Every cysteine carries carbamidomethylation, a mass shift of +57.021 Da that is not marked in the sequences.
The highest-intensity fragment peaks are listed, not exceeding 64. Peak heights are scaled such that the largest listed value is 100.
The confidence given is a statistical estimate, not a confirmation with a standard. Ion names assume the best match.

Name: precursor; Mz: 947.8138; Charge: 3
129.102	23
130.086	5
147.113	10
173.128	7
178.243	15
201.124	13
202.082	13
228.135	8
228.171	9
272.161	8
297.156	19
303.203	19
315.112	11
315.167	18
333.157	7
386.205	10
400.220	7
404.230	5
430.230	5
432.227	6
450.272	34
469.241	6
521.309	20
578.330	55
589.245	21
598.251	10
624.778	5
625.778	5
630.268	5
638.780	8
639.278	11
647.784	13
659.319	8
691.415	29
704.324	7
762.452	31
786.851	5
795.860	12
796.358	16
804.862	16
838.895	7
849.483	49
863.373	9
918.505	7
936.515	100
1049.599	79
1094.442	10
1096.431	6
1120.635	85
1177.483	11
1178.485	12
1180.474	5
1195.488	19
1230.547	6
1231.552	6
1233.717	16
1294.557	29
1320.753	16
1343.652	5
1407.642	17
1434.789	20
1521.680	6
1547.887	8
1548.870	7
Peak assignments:
- y_1-H2O, 129.102
- y_1-NH3, 130.086
- y_1, 147.113
- internal TV-CO, 173.128
- internal TV, 201.124
- internal NS, 202.082
- internal IN, 228.135
- b_2, 228.171
- internal ATV, 272.161
- internal INS-H2O, 297.156
- y_3, 303.203
- internal INS, 315.167
- internal GAFG, 333.157
- internal NSLA, 386.205
- b_4, 400.220
- y_4, 450.272
- y_5, 521.309
- y_6, 578.330
- b_11-H2O^2, 589.245
- b_11^2, 598.251
- b_12-H2O^2, 638.780
- b_12-H2O^2+i, 639.278
- b_12^2, 647.784
- b_6, 659.319
- y_7, 691.415
- b_13^2, 704.324
- y_8, 762.452
- b_15-H2O^2, 795.860
- b_15-NH3^2, 796.358
- b_15^2, 804.862
- y_9, 849.483
- b_8, 863.373
- y_10-H2O, 918.505
- y_10, 936.515
- y_11, 1049.599
- b_10, 1094.442
- y_12, 1120.635
- b_11-H2O, 1177.483
- b_11-H2O+i, 1178.485
- b_11, 1195.488
- y_13, 1233.717
- b_12, 1294.557
- y_14, 1320.753
- b_13-CH4SO, 1343.652
- b_13, 1407.642
- y_15, 1434.789
- b_14, 1521.680
- y_16, 1547.887
Possible identities:
* VKGDQMGM[Oxidation]CATVINSLALSSALGAFGVK (90%)
* VKGDQM[Oxidation]GMCATVINSLALSSALGAFGVK (10%)
Matched intensity: 90%
Source protein: Uridylate kinase (pyrH, A0A2A6EDY8)
Location: 69-96
Taxon: Prevotella intermedia
Measured neutral mass: 2840.420 Da
Order taken from the database: V1-K2, G3-D4, Q5-M6, G7-M8, C9-A10, G26-V27

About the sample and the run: Sample organism: Prevotella intermedia ATCC 25611 = DSM 20706. Sample details: strain: ATCC 25611. The proteins underwent trypsin digestion. The peptide ions were fragmented by HCD; the mass spectrometer was Orbitrap Fusion Lumos.